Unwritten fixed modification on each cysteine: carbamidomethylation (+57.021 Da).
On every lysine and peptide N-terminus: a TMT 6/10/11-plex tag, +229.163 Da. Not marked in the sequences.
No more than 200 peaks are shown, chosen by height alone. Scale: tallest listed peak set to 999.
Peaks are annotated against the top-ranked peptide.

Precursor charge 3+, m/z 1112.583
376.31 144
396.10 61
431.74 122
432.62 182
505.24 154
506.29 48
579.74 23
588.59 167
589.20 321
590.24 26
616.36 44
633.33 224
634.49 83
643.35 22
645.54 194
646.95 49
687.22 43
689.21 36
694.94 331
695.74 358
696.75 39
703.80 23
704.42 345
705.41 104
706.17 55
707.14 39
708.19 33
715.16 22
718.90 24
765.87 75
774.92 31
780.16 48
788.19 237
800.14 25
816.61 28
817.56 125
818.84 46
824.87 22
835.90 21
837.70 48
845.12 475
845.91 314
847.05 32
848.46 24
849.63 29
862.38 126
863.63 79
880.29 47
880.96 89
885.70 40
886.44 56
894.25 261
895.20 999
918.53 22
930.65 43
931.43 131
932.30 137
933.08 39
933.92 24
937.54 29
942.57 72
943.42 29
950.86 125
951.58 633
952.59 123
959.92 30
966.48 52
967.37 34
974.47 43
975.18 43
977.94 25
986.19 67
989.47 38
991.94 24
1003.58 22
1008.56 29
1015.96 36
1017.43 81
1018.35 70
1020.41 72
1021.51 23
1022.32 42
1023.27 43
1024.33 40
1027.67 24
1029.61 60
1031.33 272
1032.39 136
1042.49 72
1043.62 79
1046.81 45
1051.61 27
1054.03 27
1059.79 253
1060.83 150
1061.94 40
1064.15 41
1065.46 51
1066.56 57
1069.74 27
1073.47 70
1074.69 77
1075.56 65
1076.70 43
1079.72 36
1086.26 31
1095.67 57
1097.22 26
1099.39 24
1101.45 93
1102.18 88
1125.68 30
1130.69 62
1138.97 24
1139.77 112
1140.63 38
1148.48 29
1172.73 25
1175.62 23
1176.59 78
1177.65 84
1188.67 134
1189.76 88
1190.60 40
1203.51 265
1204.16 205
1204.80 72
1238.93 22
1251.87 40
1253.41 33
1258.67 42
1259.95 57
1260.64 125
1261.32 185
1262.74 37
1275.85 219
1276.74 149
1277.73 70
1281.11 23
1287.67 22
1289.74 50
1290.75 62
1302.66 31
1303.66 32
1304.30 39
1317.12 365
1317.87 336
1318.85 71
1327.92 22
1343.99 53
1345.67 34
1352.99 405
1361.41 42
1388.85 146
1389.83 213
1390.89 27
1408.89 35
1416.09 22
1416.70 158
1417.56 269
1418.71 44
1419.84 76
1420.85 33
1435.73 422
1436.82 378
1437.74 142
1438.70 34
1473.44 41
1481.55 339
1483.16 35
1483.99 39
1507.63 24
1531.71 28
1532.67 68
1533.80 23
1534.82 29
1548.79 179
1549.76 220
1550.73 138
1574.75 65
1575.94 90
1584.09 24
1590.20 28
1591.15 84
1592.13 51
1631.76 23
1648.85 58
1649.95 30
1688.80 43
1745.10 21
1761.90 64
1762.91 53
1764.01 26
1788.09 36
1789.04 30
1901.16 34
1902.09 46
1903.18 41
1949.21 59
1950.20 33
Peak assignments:
mz,ion
376.31,y_1
505.24,y_2
633.33,y_3
704.42,y_4
817.56,y_5
931.43,y_6
1059.79,y_7
1188.67,y_8
1275.85,y_9
1435.73,y_10
1548.79,y_11
1761.90,y_13
862.38,b_3
431.74,b_3(2+)
1176.59,b_6
589.20,b_6(2+)
1289.74,b_7
645.54,b_7(2+)
1388.85,b_8
694.94,b_8(2+)
788.19,b_9(2+)
845.12,b_10(2+)
1788.09,b_11
1901.16,b_12
950.86,b_12(2+)
1031.33,b_13(2+)
1203.51,b_16(2+)
1317.12,b_18(2+)
1416.70,b_20(2+)
506.29,y_2 isotope
634.49,y_3 isotope
705.41,y_4 isotope
1060.83,y_7 isotope
1189.76,y_8 isotope
1276.74,y_9 isotope
1436.82,y_10 isotope
1762.91,y_13 isotope
1789.04,b_11 isotope
1902.09,b_12 isotope
Hits:
1. KCDQADLVWNVICSEQNLAQEK [0.99]
Elemental formula: C135[13C]12H238N35[15N]3O45S2 | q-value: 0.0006 | Species: Paratrimastix pyriformis | Measured neutral mass: 3334.727 Da | Order not shown by the fragments: K1-D3, Q4-D6

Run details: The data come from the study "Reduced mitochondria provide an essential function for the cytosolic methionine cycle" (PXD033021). Species: Paratrimastix pyriformis. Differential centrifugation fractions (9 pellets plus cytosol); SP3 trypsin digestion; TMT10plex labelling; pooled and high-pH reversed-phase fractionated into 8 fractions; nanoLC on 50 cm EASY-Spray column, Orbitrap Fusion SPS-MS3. The sample: material: cells; tmt channels: differential centrifugation subcellular fractions (LOPIT). The protease here was trypsin. Precursors were fragmented using CID; instrument: Orbitrap Fusion. Low-resolution MS/MS; allow 0.5 m/z on fragment masses.